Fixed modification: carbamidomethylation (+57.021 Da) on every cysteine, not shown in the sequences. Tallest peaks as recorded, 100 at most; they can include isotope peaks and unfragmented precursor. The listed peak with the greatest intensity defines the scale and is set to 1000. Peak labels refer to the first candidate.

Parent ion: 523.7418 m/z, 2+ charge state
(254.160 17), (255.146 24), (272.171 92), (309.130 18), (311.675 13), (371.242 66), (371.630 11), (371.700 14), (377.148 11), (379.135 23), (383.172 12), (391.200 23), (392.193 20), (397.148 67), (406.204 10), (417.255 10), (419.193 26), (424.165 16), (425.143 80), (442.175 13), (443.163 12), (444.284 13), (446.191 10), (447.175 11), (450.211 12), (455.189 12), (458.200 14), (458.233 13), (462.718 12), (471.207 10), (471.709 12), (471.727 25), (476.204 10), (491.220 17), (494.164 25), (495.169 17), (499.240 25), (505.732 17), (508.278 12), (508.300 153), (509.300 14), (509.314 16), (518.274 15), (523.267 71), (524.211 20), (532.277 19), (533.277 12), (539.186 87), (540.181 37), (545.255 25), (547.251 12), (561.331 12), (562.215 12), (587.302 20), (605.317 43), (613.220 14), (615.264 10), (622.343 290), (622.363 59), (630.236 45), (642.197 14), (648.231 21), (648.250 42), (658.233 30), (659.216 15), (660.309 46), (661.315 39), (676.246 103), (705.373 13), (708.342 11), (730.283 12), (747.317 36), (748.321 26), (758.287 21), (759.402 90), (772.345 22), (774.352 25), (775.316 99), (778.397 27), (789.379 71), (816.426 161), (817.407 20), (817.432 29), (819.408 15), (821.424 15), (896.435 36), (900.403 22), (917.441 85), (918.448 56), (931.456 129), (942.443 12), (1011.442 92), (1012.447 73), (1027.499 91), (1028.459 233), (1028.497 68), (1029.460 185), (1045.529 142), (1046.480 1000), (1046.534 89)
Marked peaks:
272.171  y2 +PR
371.242  y3 +V
508.300  y4 +H
622.343  y5 +N
311.675  y5++
759.402  y6 +H
816.426  y7 +G
931.456  y8 +D
425.143  b4
539.186  b5 +N
676.246  b6 +H
775.316  b7 +V
254.160  y2-H2O
255.146  y2-NH3
605.317  y5-NH3
658.233  b6-H2O
659.216  b6-NH3
758.287  b7-NH3
397.148  a4
648.250  a6
747.317  a7
1046.480  p
309.130  internal-GHN
446.191  internal-GHNH
509.300  y4 isotope
748.321  a7 isotope
817.432  y7 isotope
Ranking:
1) DDGHNHVPR (prob. 99%)
PTMs: none | Formula: C42H63N17O15 | Error: +0.1 ppm | Matched intensity: 54% | Cleavages seen: 7 of 8 | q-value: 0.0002

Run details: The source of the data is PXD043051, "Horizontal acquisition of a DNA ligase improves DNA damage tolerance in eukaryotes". Sample species: Adineta vaga. The sample: material: whole animal soluble protein extract. The digestion used trypsin. Data were collected on timsTOF Pro.